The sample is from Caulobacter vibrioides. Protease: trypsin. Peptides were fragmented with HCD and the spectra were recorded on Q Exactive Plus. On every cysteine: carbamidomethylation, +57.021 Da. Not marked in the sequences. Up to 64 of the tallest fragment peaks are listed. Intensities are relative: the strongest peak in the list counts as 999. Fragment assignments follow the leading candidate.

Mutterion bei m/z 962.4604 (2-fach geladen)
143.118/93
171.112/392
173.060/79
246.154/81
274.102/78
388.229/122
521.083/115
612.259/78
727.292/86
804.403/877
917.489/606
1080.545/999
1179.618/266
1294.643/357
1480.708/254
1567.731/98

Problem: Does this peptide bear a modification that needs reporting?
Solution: No, none.

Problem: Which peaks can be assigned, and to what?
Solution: 246.154: y2+; 388.229: y4+; 804.403: y8+; 917.489: y9+; 1080.545: y10+; 1179.618: y11+; 1294.643: y12+; 1480.708: y14+; 1567.731: y15+; 171.112: b2+; 612.259: b7-H2O+; 727.292: b8-H2O+; 143.118: a2+; 274.102: internal EGS

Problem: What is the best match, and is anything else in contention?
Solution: VAEGSGEDVYLGEVMAAAR, confident

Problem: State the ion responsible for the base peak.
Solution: What appears at m/z 1080.545 is y10+, namely the last 10 residues (YLGEVMAAAR), charge 1+.